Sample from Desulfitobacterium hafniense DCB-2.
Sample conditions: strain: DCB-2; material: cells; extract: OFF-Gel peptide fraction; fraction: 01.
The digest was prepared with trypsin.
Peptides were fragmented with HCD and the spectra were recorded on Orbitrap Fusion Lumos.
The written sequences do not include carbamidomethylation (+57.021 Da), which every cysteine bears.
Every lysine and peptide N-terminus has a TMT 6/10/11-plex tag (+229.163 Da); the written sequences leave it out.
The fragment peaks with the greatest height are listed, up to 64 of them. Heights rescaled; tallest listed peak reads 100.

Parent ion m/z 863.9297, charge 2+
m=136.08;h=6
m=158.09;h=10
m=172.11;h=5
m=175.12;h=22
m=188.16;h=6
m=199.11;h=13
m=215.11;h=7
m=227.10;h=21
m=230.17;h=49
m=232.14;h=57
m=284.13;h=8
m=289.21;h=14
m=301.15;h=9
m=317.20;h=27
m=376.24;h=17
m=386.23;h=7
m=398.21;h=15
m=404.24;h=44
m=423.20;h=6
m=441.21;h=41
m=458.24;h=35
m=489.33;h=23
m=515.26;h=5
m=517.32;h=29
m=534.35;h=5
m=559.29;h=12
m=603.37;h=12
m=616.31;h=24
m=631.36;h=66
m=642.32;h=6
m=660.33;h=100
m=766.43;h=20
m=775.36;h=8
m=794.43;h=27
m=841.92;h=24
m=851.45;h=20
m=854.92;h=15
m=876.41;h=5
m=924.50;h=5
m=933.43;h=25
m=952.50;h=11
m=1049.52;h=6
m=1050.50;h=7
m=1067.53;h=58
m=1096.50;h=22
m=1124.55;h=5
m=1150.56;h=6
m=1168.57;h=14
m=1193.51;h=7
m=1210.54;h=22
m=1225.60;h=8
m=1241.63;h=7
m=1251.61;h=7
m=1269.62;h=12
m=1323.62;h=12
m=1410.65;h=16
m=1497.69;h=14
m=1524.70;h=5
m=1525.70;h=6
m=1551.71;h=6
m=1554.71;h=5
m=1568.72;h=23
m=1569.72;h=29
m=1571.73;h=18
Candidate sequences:
* SSLNYGTDTTPEGR: 0.99
Chemical formula: C69[13C]4H116N19[15N]O28; Calculated mass: 1725.8372 Da; Precursor mass error: +4.4 ppm; Matched intensity: 81%; Bond coverage: 12 of 13; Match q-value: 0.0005; Protein match: Anaerobic ribonucleoside-triphosphate reductase (Dhaf_0351, B8G1P5); Location: 359-372; Termini: one end was not made by the enzyme
Assigned peaks:
- immonium Y, 136.08
- y1-17, 158.09
- y1, 175.12
- internal TP, 199.11
- y2-17, 215.11
- internal PE, 227.10
- tag ion, 230.17
- y2, 232.14
- internal PEG, 284.13
- a1, 289.21
- b1, 317.20
- a2, 376.24
- b2-18, 386.23
- b2, 404.24
- y4-17, 441.21
- y4, 458.24
- a3, 489.33
- b3, 517.32
- y5, 559.29
- a4, 603.37
- b4, 631.36
- y6-18, 642.32
- y6, 660.33
- a5, 766.43
- y7, 775.36
- b5, 794.43
- b6, 851.45
- prec-18^2, 854.92
- y8, 876.41
- a7, 924.50
- y9, 933.43
- b7, 952.50
- b8-18, 1049.52
- b8-17, 1050.50
- b8, 1067.53
- y10, 1096.50
- b9-18, 1150.56
- b9, 1168.57
- y11-17, 1193.51
- y11, 1210.54
- a10, 1241.63
- b10-18, 1251.61
- b10, 1269.62
- y12, 1323.62
- y13, 1410.65